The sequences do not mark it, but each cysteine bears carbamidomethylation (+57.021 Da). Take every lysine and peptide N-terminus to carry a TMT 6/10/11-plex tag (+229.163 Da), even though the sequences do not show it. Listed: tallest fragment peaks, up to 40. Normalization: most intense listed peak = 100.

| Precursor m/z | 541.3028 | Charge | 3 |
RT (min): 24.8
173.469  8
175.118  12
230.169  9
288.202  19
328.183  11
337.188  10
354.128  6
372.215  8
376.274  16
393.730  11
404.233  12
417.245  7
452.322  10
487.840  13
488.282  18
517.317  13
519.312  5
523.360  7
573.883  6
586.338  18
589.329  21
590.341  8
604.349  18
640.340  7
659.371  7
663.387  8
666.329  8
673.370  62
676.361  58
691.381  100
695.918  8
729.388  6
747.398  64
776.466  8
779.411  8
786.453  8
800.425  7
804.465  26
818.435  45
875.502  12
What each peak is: {"175.12": "y1+ +R", "288.20": "y2+ +L", "417.25": "y3+ +E", "488.28": "y4+ +A", "589.33": "y5+ +T", "676.36": "y6+ +S", "747.40": "y7+ +A", "818.44": "y8+ +A", "404.23": "b2+ +SS", "517.32": "b3+ +L", "604.35": "b4+ +S", "691.38": "b5+ +S", "804.47": "b6+ +L", "875.50": "b7+ +A", "729.39": "y7-H2O+", "800.43": "y8-H2O+", "586.34": "b4-H2O+", "673.37": "b5-H2O+", "786.45": "b6-H2O+", "663.39": "a5+", "776.47": "a6+", "230.17": "intact tag"}
Ranked matches: {"SSLSSLAASTAELR": "firm"}
Formula: C65[13C]4H121N18[15N]O25; Calculated mass: 1620.8886 Da; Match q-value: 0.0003; From protein: Conserved oligomeric Golgi complex subunit 8 (CTHT_0003010, G0RZH8); Protein positions: 82-95; Stretches of unproven order: S1-S2

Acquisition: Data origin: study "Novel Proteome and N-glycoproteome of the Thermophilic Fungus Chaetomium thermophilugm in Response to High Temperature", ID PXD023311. The origin of the sample is Thermochaetoides thermophila. Conditions of this sample: strain: CGMCC 3.17990; material: mycelium; medium: CCM medium; time: 3 days growth; temperature: 30, 50 and 55 °C mixed in one TMT set; fraction: 12. Enzyme: trypsin. Spectra were acquired by HCD fragmentation; the instrument was Q Exactive Plus.